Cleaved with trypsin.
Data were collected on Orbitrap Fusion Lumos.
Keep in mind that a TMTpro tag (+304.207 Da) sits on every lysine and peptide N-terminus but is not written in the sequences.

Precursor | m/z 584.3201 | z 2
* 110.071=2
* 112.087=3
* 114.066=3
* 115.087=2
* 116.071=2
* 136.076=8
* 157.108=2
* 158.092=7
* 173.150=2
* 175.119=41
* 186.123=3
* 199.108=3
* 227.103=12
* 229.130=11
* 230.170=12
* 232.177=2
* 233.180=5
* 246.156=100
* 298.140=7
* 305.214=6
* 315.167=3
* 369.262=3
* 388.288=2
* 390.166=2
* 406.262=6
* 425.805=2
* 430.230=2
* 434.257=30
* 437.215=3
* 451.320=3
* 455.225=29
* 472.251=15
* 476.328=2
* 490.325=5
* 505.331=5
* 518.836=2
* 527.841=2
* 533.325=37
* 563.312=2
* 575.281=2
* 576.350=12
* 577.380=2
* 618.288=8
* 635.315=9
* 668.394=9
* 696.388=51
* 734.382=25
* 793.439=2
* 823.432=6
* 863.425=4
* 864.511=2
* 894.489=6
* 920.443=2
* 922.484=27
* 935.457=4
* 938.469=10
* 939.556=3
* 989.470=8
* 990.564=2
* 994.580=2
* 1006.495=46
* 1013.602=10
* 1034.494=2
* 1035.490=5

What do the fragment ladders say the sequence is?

The precursor ion at m/z 584.3201 carries charge 2+, so its neutral mass is 1166.626 Da.

For the y series, read from the C-terminus and start from water plus a proton (19.018):
y1 175.119: +156.101 = R
y2 246.156: +71.037 = A
y4 472.251: +226.095 = a gap (could be E + P, in either order)
y5 635.315: +163.064 = Y
y6 734.382: +99.067 = V
Last y -> MH+ (whole peptide): 433.25 = E with the terminal +304.21

b ladder (N-terminus first), start = proton (1.007):
b1 434.257: +433.250 = E with the terminal +304.21
b2 533.325: +99.068 = V
b3 696.388: +163.063 = Y
b4 793.439: +97.051 = P
b5 922.484: +129.045 = E
The whole peptide (MH+ - H2O) lies 227.14 above the last b ion, matching a gap (could be A + R, or L/I + N, or Q + V, in either order)

For the matched peptide, EVYPEAR, the calculated mass is 1166.626 Da.

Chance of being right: 99%
What each peak is: 112.09 imm(R-NH3); 136.08 imm(Y); 157.11 y(1)-H2O+; 158.09 y(1)-NH3+; 175.12 y(1)+; 199.11 internal PE-CO; 227.10 internal PE; 229.13 y(2)-NH3+; 246.16 y(2)+; 298.14 internal PEA; 305.21 tag ion; 390.17 internal YPE; 406.26 a(1)+; 434.26 b(1)+; 455.23 y(4)-NH3+; 472.25 y(4)+; 505.33 a(2)+; 533.33 b(2)+; 618.29 y(5)-NH3+; 635.32 y(5)+; 668.39 a(3)+; 696.39 b(3)+; 734.38 y(6)+; 793.44 b(4)+; 894.49 a(5)+; 922.48 b(5)+